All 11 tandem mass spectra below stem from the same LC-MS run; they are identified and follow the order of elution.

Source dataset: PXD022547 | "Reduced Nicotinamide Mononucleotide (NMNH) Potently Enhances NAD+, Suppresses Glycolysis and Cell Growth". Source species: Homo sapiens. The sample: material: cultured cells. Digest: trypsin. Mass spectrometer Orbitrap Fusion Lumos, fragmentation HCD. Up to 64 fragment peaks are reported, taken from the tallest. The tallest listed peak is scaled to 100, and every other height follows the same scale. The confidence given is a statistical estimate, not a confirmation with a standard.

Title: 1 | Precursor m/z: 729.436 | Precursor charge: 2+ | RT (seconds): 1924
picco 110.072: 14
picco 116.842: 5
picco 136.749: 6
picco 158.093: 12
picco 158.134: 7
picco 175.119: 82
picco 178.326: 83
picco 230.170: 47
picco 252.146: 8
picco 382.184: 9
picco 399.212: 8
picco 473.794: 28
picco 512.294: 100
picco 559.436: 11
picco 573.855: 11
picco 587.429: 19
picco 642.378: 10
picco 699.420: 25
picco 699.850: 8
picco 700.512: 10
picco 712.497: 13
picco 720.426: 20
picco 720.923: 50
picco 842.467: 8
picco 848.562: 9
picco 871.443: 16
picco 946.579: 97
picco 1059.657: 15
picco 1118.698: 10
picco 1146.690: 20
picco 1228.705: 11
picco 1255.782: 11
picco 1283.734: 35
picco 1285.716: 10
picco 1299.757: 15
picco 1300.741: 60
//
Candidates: {"[TMT6plex]-K[TMT6plex]LMDLSHR": "secure, 99%"}
Peak labels:
- 175.119: y1
- 399.212: y3
- 512.294: y4
- 871.443: y7
- 587.429: b1
- 700.512: b2
- 946.579: b4
- 473.794: b4++
- 1059.657: b5
- 1146.690: b6
- 573.855: b6++
- 1283.734: b7
- 642.378: b7++
- 158.093: y1-NH3
- 382.184: y3-NH3
- 559.436: a1
- 1118.698: a6
- 720.426: precursor-H2O++
- 720.923: precursor-NH3++
- 110.072: Imm-H
- 230.170: cleaved tag

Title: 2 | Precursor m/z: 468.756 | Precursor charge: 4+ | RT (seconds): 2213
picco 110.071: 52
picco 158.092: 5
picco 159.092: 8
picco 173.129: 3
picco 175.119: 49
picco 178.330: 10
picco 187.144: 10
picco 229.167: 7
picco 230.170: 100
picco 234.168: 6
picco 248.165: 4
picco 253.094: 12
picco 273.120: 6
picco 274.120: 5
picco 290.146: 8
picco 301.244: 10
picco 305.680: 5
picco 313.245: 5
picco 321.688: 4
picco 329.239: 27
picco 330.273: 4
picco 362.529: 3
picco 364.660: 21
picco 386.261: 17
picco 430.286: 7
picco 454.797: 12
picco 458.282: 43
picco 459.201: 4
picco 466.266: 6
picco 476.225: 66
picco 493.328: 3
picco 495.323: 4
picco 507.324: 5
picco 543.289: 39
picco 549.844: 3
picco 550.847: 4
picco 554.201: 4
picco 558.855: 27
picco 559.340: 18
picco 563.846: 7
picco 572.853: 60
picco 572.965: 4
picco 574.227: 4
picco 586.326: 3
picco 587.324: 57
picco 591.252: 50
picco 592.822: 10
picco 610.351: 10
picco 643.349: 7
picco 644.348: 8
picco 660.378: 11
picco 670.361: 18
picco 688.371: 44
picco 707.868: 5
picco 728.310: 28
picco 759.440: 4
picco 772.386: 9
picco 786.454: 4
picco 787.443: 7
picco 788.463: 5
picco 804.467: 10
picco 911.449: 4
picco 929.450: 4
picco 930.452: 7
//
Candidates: {"[TMT6plex]-VEETVK[TMT6plex]HDWDR": "secure, 99%"}
Peak labels:
- 175.119: y1
- 290.146: y2
- 476.225: y3
- 591.252: y4
- 728.310: y5
- 364.660: y5++
- 543.289: y6++
- 362.529: y6+++
- 592.822: y7++
- 643.349: y8++
- 707.868: y9++
- 772.386: y10++
- 329.239: b1
- 458.282: b2
- 587.324: b3
- 688.371: b4
- 787.443: b5
- 572.853: b6++
- 466.266: b8+++
- 158.092: y1-NH3
- 273.120: y2-NH3
- 459.201: y3-NH3
- 574.227: y4-NH3
- 670.361: b4-H2O
- 563.846: b6-H2O++
- 301.244: a1
- 430.286: a2
- 660.378: a4
- 759.440: a5
- 253.094: int(HD)
- 495.323: int(K[TMT6plex]H)
- 554.201: int(HDWD)
- 610.351: int(K[TMT6plex]HD)
- 110.071: Imm-H
- 159.092: Imm-W
- 230.170: cleaved tag

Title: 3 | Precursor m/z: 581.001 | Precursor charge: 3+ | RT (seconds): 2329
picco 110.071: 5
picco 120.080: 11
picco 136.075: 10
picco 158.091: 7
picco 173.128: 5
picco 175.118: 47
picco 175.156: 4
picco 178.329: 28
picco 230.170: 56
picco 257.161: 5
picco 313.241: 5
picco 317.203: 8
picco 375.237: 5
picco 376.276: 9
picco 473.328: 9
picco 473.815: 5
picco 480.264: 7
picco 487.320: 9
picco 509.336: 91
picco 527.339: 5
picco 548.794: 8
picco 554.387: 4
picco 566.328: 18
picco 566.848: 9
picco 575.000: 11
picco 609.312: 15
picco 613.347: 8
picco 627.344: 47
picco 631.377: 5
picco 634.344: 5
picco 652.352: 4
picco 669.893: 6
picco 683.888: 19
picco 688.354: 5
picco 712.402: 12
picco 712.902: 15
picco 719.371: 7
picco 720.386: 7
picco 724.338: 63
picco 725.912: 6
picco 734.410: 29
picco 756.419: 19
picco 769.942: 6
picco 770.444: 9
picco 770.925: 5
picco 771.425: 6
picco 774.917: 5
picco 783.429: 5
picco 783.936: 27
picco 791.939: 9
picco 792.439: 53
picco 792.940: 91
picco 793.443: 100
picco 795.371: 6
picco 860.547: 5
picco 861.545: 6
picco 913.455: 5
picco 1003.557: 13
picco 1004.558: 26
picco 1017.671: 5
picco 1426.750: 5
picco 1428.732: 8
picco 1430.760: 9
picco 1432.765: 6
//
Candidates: {"[TMT6plex]-SYEDATK[TMT6plex]ITVR": "secure, 99%"}
Peak labels:
- 175.118: y1
- 375.237: y3
- 473.815: y6++
- 1017.671: y7
- 509.336: y7++
- 566.848: y8++
- 631.377: y9++
- 712.902: y10++
- 317.203: b1
- 480.264: b2
- 609.312: b3
- 724.338: b4
- 795.371: b5
- 627.344: b7++
- 683.888: b8++
- 734.410: b9++
- 783.936: b10++
- 158.091: y1-NH3
- 257.161: y2-NH3
- 575.000: precursor-H2O+++
- 136.075: Imm-Y
- 230.170: cleaved tag

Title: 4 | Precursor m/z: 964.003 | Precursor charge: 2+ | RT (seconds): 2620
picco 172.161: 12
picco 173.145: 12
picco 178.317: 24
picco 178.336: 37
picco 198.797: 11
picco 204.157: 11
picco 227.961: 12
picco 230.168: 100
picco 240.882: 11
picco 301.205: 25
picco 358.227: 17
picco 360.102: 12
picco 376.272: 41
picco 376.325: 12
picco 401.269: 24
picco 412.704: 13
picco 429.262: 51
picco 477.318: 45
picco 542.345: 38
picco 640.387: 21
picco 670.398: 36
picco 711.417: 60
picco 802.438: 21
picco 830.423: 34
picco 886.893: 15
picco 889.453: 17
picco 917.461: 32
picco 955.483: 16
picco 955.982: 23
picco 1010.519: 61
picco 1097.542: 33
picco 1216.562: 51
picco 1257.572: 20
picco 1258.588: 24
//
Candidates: {"[TMT6plex]-AGALQC[Carbamidomethyl]SPSDAYTK[TMT6plex]": "secure, 99%"}
Peak labels:
- 376.272: y1
- 477.318: y2
- 640.387: y3
- 711.417: y4
- 1010.519: y7
- 1097.542: y8
- 1257.572: y9
- 301.205: b1
- 358.227: b2
- 429.262: b3
- 542.345: b4
- 670.398: b5
- 830.423: b6
- 917.461: b7
- 1216.562: b10
- 401.269: a3
- 802.438: a6
- 955.483: precursor-NH3++
- 230.168: cleaved tag
- 955.982: precursor-NH3++ isotope

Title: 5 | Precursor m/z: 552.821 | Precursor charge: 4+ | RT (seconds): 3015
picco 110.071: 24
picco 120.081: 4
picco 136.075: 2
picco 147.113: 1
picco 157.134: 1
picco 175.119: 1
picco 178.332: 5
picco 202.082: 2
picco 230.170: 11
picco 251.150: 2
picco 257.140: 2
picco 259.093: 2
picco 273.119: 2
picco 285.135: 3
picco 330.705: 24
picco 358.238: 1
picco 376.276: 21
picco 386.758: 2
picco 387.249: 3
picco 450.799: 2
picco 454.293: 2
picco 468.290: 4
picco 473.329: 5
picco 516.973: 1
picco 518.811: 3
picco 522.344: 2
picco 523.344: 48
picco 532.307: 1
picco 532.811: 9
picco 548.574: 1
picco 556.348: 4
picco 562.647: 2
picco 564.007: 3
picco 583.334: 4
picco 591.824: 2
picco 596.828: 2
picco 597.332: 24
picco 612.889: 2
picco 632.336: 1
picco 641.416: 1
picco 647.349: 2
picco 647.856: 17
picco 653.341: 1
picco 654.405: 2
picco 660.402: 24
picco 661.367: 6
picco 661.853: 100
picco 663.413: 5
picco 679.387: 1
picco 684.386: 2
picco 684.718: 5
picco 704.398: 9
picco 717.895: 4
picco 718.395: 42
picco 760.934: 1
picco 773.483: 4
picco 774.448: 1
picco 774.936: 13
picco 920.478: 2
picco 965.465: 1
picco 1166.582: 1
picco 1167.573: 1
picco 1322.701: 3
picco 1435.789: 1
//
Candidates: {"[TMT6plex]-QK[TMT6plex]GYEEEIIHFK[TMT6plex]": "secure, 99%"}
Peak labels:
- 376.276: y1
- 523.344: y2
- 660.402: y3
- 330.705: y3++
- 773.483: y4
- 387.249: y4++
- 386.758: b3++
- 468.290: b4++
- 532.811: b5++
- 597.332: b6++
- 1322.701: b7
- 661.853: b7++
- 1435.789: b8
- 718.395: b8++
- 774.936: b9++
- 562.647: b10+++
- 653.341: b7-NH3++
- 251.150: int(IH)
- 257.140: int(HF-CO)
- 259.093: int(EE)
- 285.135: int(HF)
- 110.071: Imm-H
- 120.081: Imm-F
- 136.075: Imm-Y
- 230.170: cleaved tag

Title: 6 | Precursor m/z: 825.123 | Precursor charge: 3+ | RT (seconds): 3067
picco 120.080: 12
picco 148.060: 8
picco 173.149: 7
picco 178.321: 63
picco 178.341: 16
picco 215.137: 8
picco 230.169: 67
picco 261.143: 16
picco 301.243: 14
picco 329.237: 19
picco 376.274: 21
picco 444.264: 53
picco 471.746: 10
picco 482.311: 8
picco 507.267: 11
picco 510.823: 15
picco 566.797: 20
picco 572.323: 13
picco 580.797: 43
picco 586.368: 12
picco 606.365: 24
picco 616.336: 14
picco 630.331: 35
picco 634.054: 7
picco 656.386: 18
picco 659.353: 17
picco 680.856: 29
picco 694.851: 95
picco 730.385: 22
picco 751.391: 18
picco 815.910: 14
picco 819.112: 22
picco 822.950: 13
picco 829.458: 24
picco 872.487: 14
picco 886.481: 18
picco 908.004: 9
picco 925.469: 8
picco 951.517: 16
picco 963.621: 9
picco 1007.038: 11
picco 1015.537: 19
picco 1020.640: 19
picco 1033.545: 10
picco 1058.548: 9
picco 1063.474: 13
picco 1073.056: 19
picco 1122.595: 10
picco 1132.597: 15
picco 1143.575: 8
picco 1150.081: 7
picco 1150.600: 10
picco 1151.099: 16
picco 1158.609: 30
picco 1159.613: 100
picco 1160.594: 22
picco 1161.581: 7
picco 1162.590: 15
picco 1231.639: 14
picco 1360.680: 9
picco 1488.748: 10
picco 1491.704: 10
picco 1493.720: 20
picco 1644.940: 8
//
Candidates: {"[TMT6plex]-VDQSAVGFEYQGK[TMT6plex]TEK[TMT6plex]": "secure, 99%"}
Peak labels:
- 376.274: y1
- 606.365: y3
- 963.621: y4
- 482.311: y4++
- 1020.640: y5
- 510.823: y5++
- 656.386: y7++
- 822.950: y10++
- 872.487: y11++
- 908.004: y12++
- 951.517: y13++
- 1073.056: y15++
- 329.237: b1
- 444.264: b2
- 572.323: b3
- 659.353: b4
- 730.385: b5
- 829.458: b6
- 886.481: b7
- 1033.545: b8
- 1162.590: b9
- 1007.038: y14-NH3++
- 301.243: a1
- 819.112: precursor-H2O+++
- 120.080: Imm-F
- 230.169: cleaved tag

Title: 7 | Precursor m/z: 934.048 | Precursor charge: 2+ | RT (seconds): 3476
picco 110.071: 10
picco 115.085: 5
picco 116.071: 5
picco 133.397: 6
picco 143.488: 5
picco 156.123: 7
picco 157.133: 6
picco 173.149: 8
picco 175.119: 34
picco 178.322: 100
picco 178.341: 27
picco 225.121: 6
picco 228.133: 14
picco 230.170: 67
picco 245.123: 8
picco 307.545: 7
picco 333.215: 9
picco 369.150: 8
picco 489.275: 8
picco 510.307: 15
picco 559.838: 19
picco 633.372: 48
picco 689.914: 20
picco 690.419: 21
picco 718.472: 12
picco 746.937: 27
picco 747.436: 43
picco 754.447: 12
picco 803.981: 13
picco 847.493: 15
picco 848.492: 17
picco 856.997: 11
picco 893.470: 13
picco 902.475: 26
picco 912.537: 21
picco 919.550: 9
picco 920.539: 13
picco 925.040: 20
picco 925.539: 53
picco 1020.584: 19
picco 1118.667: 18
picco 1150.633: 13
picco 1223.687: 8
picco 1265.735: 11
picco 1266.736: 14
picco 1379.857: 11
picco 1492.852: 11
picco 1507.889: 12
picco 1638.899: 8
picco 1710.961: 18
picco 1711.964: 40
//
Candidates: {"[TMT6plex]-MK[TMT6plex]ETAVFINISR": "secure, 99%"}
Peak labels:
- 175.119: y1
- 489.275: y4
- 848.492: y7
- 919.550: y8
- 1020.584: y9
- 718.472: b2
- 1118.667: b6
- 559.838: b6++
- 1265.735: b7
- 633.372: b7++
- 689.914: b8++
- 1492.852: b9
- 746.937: b9++
- 245.123: y2-NH3
- 333.215: a1
- 925.040: precursor-H2O++
- 925.539: precursor-NH3++
- 230.170: cleaved tag
- 690.419: b8++ isotope
- 747.436: b9++ isotope
- 1266.736: b7 isotope

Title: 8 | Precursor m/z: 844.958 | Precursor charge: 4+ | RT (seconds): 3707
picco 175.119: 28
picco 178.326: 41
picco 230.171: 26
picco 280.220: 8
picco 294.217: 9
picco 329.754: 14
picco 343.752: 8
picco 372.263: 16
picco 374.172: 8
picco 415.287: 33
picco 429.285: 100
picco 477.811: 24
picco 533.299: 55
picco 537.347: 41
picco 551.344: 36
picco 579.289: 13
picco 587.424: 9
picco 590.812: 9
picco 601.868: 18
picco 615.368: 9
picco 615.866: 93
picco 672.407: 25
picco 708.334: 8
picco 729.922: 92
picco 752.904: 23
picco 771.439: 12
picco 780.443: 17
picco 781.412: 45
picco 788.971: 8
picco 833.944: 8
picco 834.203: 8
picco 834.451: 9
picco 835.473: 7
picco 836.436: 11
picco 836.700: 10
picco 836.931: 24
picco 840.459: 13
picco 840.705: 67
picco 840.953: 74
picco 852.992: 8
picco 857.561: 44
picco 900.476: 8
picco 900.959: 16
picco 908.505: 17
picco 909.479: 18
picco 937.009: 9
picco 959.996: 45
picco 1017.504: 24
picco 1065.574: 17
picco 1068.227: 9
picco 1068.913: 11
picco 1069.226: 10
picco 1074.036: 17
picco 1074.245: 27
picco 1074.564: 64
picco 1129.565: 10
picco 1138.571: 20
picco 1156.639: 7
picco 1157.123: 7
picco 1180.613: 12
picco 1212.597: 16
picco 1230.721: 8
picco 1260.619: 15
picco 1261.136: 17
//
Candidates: {"[TMT6plex]-K[TMT6plex]VGNPFELDTQQGPQVDK[TMT6plex]EQFER": "secure, 99%"}
Peak labels:
- 175.119: y1
- 579.289: y4
- 708.334: y5
- 533.299: y6++
- 1180.613: y7
- 590.812: y7++
- 752.904: y10++
- 781.412: y11++
- 909.479: y13++
- 959.996: y14++
- 1017.504: y15++
- 1138.571: y17++
- 1260.619: y19++
- 587.424: b1
- 294.217: b1++
- 343.752: b2++
- 372.263: b3++
- 857.561: b4
- 429.285: b4++
- 477.811: b5++
- 551.344: b6++
- 1230.721: b7
- 615.866: b7++
- 672.407: b8++
- 729.922: b9++
- 780.443: b10++
- 908.505: b12++
- 937.009: b13++
- 1068.227: b22+++
- 836.436: y12-H2O++
- 836.931: y12-NH3++
- 900.476: y13-H2O++
- 900.959: y13-NH3++
- 1129.565: y17-H2O++
- 771.439: b10-H2O++
- 835.473: b11-H2O++
- 840.459: precursor-H2O++++
- 840.705: precursor-NH3++++
- 374.172: int(PFE)
- 615.368: int(K[TMT6plex]EQ)
- 230.171: cleaved tag
- 840.953: precursor-NH3++++ isotope

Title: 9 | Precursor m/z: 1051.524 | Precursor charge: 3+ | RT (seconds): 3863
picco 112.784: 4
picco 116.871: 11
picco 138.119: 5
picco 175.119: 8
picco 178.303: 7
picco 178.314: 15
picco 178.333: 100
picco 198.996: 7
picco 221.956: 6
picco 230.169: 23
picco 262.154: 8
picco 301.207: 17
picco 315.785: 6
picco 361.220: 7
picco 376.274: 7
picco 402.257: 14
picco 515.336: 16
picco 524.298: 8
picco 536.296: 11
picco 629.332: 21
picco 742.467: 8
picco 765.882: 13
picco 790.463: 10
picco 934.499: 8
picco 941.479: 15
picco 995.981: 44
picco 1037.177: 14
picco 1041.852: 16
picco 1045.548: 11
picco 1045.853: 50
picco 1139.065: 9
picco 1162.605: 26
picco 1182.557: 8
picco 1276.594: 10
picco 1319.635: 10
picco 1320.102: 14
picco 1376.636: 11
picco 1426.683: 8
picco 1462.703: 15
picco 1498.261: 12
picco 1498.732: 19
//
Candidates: {"[TMT6plex]-ATLSSTSGLDLMSESGEGEISPQREVSR": "probable, 90%"}
Peak labels:
- 175.119: y1
- 262.154: y2
- 361.220: y3
- 536.296: y9++
- 629.332: y11++
- 765.882: y14++
- 995.981: y18++
- 1319.635: y25++
- 1426.683: y27++
- 301.207: b1
- 402.257: b2
- 515.336: b3
- 790.463: b6
- 934.499: b8
- 1162.605: b10
- 941.479: y8-NH3
- 1045.853: precursor-NH3+++
- 230.169: cleaved tag

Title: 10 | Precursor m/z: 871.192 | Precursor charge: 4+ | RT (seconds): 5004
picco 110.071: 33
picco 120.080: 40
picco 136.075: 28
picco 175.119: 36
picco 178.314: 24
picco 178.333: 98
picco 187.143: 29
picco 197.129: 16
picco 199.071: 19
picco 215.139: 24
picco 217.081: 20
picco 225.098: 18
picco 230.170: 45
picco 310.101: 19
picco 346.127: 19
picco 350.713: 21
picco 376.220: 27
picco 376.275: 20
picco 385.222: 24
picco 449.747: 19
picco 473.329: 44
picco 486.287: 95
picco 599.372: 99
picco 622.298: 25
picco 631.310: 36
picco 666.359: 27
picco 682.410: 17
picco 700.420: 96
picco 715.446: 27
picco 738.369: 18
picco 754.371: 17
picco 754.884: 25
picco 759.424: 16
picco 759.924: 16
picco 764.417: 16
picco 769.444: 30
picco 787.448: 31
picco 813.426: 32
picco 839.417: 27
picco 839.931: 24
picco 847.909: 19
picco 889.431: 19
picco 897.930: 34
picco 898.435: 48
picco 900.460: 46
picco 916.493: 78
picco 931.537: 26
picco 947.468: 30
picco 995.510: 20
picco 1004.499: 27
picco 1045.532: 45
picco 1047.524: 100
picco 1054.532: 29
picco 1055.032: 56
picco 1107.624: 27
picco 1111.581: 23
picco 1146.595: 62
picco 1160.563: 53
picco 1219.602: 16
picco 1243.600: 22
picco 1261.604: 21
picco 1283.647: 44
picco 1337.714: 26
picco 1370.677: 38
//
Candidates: {"[TMT6plex]-AGQLTSEEDTLTLVTADHSHVFSFGGYTLR": "secure, 99%"}
Peak labels:
- 175.119: y1
- 666.359: y6
- 813.426: y7
- 900.460: y8
- 1047.524: y9
- 1146.595: y10
- 1283.647: y11
- 1370.677: y12
- 754.371: y13++
- 897.930: y16++
- 947.468: y17++
- 1054.532: y19++
- 486.287: b3
- 599.372: b4
- 700.420: b5
- 787.448: b6
- 916.493: b7
- 1045.532: b8
- 1160.563: b9
- 1261.604: b10
- 682.410: b5-H2O
- 769.444: b6-H2O
- 1243.600: b10-H2O
- 187.143: int(LT-CO)
- 197.129: int(LT-H2O)
- 199.071: int(SE-H2O)
- 215.139: int(LT)
- 217.081: int(SE)
- 225.098: int(HS)
- 346.127: int(SEE)
- 110.071: Imm-H
- 120.080: Imm-F
- 136.075: Imm-Y
- 230.170: cleaved tag
- 898.435: y16++ isotope
- 1055.032: y19++ isotope

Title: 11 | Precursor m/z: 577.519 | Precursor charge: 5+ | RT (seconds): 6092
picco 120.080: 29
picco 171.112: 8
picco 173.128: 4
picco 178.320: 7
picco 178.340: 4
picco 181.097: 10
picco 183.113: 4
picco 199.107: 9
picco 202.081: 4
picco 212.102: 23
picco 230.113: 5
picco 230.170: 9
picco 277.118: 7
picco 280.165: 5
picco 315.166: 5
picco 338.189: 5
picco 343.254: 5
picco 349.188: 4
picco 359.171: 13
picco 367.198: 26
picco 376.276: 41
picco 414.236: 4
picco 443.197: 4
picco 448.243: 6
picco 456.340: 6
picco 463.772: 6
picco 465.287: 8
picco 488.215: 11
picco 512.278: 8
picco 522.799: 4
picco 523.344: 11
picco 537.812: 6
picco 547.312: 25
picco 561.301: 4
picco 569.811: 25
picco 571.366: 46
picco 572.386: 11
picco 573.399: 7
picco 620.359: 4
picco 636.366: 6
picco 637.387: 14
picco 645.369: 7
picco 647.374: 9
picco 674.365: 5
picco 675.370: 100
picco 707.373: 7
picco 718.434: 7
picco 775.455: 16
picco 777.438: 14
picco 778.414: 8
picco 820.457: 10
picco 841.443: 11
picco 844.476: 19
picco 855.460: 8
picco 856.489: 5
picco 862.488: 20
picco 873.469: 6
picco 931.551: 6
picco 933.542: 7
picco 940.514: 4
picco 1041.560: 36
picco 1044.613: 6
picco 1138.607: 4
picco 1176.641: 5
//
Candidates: {"[TMT6plex]-LLDFGSLSNLQVTQPTVGM[Oxidation]NFK[TMT6plex]": "secure, 99%"}
Peak labels:
- 376.276: y1
- 523.344: y2
- 637.387: y3
- 841.443: y5
- 940.514: y6
- 1041.560: y7
- 1138.607: y8
- 569.811: y8++
- 343.254: b1
- 456.340: b2
- 571.366: b3
- 718.434: b4
- 775.455: b5
- 862.488: b6
- 1176.641: b9
- 620.359: y3-NH3
- 512.278: y7-H2O++
- 537.812: y8-CH4SO++
- 561.301: y8-NH3++
- 844.476: b6-H2O
- 171.112: int(PT-CO)
- 181.097: int(PT-H2O)
- 199.107: int(PT)
- 202.081: int(SN)
- 212.102: int(TQ-H2O)
- 230.113: int(TQ)
- 315.166: int(LSN)
- 120.080: Imm-F
- 230.170: cleaved tag